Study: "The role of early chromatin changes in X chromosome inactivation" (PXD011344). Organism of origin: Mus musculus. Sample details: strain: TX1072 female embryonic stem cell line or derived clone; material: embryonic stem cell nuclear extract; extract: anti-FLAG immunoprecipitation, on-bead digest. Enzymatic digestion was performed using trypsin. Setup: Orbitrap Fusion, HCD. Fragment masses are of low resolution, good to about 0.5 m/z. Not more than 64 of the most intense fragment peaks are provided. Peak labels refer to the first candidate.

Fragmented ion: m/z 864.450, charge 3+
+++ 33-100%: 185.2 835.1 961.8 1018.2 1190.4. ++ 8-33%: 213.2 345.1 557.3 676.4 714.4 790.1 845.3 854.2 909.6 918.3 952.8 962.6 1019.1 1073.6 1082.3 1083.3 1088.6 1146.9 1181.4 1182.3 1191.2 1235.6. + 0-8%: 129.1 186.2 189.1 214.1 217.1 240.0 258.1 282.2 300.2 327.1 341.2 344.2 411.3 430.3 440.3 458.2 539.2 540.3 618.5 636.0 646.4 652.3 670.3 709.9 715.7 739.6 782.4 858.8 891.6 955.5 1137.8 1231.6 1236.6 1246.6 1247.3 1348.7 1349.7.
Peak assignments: 646.4 y5, 1088.6 y9, 1235.6 y10, 618.5 y10^2, 1348.7 y11, 790.1 y13^2, 854.2 y14^2, 918.3 y15^2, 961.8 y16^2, 1018.2 y17^2, 1082.3 y18^2, 1146.9 y19^2, 1190.4 y20^2, 1246.6 y21^2, 213.2 b2, 300.2 b3, 557.3 b5, 670.3 b6, 129.1 y1-H2O, 1181.4 y20-H2O^2, 282.2 b3-H2O, 411.3 b4-H2O, 539.2 b5-H2O, 652.3 b6-H2O, 185.2 a2, 845.3 y14-H2O^2 or y14-NH3^2, 952.8 y16-H2O^2 or y16-NH3^2, 1236.6 y10+i, 1349.7 y11+i
Shortlist:
  VLSEQLSQQTELFAEIERNQTK	99%
Mods: none
Molecular formula: C111H183N31O40
Calculated mass: 2590.3239 Da
Precursor neutral mass: 2590.328 Da